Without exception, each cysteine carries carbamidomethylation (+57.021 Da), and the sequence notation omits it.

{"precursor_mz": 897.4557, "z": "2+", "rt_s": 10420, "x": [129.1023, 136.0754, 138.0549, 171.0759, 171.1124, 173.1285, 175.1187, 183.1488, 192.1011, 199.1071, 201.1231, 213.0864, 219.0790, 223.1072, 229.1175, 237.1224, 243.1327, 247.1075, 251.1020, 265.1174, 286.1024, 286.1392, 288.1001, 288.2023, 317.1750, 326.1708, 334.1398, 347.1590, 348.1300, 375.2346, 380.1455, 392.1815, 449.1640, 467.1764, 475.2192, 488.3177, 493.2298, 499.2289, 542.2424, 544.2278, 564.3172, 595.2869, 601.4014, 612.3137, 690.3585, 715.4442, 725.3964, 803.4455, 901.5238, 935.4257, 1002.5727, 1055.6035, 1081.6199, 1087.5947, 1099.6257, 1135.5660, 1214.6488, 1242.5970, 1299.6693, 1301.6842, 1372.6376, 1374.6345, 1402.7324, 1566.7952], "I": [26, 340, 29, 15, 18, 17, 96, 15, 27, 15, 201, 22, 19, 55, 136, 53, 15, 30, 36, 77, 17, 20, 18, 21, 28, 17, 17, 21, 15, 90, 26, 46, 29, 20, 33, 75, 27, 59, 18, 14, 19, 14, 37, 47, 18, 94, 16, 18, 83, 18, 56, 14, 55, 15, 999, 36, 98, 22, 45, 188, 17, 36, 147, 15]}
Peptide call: DLYTSDPTWNIISLR
Conf.: 0.99
PTMs: none | Explained intensity: 80% | Bonds covered: 13 of 14 | Species: Schistosoma mansoni | Order not shown by the fragments: D1-L2
Ions assigned:
136.0754: imm. Y
171.1124: PT-CO internal
175.1187: y1
199.1071: PT internal
201.1231: a2
213.0864: DP internal
229.1175: b2
237.1224: YT-CO internal
247.1075: YT-H2O internal
265.1174: YT internal
288.2023: y2
375.2346: y3
392.1815: b3
467.1764: YTSD internal
475.2192: b4-H2O
488.3177: y4
493.2298: b4
499.2289: PTWN internal
601.4014: y5
612.3137: PTWNI internal
715.4442: y6
725.3964: PTWNII internal
901.5238: y7
1002.5727: y8
1081.6199: y9-H2O
1099.6257: y9
1214.6488: y10
1301.6842: y11
1402.7324: y12

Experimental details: Origin (species): Schistosoma mansoni. Recorded for this sample: material: male posterior third (back end); time: adult, 45 days after mouse infection; sex: male. The digestion used trypsin.